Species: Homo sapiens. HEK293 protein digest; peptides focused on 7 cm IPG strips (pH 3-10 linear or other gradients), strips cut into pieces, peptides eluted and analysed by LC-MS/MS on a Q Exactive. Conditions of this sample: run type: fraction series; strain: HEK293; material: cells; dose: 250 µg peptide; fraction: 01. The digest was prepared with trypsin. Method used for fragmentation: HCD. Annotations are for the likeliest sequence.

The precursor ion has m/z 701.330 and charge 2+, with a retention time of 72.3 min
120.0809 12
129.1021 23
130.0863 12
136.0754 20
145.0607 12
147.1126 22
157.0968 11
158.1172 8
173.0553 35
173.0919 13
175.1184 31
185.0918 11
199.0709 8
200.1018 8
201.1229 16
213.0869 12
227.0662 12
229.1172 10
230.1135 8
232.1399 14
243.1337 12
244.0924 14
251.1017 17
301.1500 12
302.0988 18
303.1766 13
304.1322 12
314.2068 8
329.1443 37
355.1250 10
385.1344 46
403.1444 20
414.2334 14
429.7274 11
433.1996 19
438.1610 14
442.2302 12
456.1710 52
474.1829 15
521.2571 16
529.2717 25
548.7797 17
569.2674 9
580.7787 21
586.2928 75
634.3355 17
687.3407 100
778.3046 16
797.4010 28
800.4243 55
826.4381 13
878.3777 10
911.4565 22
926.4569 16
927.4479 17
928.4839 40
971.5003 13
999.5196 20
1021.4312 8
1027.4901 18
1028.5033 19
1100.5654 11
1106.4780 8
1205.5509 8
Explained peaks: y1 at 175.1184, y2 at 232.1399, y3 at 303.1766, y5 at 529.2717, y6 at 586.2928, y7 at 687.3407, y8 at 800.4243, y9 at 928.4839, y10 at 999.5196, y11 at 1100.5654, b1 at 173.0553, b2 at 302.0988, b3 at 403.1444, b4 at 474.1829, y6-NH3 at 569.2674, y9-NH3 at 911.4565, b3-H2O at 385.1344, b4-H2O at 456.1710, a1 at 145.0607, TA internal at 173.0919, AQ internal at 200.1018, TAQ internal at 301.1500, TAQL internal at 414.2334
Sequence: (+43.01)-EETAQLTGPEAGR
P(correct): 0.99
Modifications: carbamylation on the N-terminus | Formula: C56H92N18O24 | Calculated monoisotopic mass: 1400.6532 Da | Intensity explained: 53% | Bond coverage: 11 of 12 | Taxon: Homo sapiens | Neutral mass: 1400.645 Da